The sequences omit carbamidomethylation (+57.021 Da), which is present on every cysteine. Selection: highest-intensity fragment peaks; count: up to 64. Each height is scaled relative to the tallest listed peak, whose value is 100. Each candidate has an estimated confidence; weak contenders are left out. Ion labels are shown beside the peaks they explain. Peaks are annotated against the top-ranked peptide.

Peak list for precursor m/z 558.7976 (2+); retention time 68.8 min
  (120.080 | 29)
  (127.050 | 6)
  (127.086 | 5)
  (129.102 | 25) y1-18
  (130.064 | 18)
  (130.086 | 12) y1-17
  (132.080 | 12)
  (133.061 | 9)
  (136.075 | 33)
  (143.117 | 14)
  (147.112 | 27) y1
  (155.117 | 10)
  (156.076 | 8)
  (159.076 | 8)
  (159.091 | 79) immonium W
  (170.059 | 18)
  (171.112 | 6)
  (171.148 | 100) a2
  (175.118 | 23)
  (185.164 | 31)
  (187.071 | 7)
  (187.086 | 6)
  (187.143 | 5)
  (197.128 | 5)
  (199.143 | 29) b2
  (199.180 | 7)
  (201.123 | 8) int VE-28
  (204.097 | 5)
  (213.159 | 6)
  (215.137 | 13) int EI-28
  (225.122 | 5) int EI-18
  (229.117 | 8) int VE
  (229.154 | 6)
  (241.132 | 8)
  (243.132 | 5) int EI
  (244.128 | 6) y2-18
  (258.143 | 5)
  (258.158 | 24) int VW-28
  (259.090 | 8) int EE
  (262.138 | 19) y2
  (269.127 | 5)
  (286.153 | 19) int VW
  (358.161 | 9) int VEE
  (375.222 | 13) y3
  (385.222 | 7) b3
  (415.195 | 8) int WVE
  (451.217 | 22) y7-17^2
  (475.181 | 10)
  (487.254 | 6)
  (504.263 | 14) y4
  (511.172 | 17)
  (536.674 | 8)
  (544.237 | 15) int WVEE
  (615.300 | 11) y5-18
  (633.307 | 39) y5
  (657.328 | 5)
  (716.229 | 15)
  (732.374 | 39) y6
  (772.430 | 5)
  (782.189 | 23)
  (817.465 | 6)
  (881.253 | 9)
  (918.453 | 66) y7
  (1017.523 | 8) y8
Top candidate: VVWVEEIDK [0.70] or VVWVEELDK [0.30]

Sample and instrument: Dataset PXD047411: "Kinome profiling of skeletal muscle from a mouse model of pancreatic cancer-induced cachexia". The sample under study is from Mus musculus. Experimental condition: strain: C57BL/6J; material: quadriceps muscle; extract: multiplexed kinase inhibitor bead enrichment. The sample was digested using trypsin. Instrument: Q Exactive HF (fragmentation by HCD).